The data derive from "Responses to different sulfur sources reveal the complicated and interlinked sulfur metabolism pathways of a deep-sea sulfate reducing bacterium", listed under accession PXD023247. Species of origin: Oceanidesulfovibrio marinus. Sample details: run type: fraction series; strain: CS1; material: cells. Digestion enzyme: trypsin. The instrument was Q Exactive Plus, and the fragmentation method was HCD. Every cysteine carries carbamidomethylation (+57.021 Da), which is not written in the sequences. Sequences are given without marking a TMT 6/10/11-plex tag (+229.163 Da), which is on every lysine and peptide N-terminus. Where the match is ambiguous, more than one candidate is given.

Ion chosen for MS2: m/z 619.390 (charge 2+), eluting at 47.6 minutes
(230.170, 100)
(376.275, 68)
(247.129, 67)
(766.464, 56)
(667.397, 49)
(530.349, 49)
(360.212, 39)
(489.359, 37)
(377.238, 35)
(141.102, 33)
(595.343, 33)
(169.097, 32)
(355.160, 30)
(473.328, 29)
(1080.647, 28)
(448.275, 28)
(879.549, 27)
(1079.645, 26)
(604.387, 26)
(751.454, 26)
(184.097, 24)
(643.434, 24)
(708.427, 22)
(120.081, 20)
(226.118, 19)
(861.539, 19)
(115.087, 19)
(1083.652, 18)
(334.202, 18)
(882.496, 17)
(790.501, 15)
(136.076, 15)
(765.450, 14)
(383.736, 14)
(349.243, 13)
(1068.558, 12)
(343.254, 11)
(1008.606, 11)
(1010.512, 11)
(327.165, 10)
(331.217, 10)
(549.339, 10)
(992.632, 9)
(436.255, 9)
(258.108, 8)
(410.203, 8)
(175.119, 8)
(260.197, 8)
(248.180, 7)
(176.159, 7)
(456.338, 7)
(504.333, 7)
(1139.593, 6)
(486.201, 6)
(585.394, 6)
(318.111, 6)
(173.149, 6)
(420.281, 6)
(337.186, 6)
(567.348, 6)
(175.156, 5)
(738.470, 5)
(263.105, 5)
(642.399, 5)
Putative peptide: LGVHEPK (85%)
Precursor neutral mass: 1236.765 Da
Order not fixed by the main ion series: G2-E5
Peak labels: 376.275 -> y1, 473.328 -> y2, 343.254 -> b1, 765.450 -> b5, 230.170 -> tag ion